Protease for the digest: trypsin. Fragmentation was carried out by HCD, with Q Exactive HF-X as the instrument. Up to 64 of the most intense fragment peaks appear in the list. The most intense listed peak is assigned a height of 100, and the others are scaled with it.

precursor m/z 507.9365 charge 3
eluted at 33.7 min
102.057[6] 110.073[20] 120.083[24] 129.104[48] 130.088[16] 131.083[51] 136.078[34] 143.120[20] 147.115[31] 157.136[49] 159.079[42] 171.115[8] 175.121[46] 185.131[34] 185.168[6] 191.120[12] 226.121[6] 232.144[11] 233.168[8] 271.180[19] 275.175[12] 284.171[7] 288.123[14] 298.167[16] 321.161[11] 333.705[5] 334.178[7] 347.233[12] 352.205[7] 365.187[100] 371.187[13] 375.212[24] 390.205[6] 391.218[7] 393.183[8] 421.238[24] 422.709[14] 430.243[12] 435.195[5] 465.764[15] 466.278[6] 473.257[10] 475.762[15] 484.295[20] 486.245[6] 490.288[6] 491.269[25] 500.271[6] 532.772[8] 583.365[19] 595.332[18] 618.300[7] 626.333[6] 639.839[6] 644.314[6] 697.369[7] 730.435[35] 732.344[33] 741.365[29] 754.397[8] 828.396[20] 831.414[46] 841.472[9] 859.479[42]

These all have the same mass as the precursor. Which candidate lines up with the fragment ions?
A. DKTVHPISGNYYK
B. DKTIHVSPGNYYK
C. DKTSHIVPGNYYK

Pick B, DKTIHVSPGNYYK.

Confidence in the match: near certain, 99%
Peak assignments:
y1 147.12
y5 644.31
y6 741.37
y6^2 371.19
y7 828.40
y9^2 532.77
y11^2 639.84
b5 595.33
b5^2 298.17
b7^2 391.22
y1-H2O 129.10
y1-NH3 130.09
b2-H2O 226.12
imm H 110.07
imm Y 136.08
Likely co-fragmented peptide: ALVNDQPMK, 2+, precursor 508.27. Ions: b2 185.13, y3 375.21, y5 618.30, y6 732.34, y7 831.41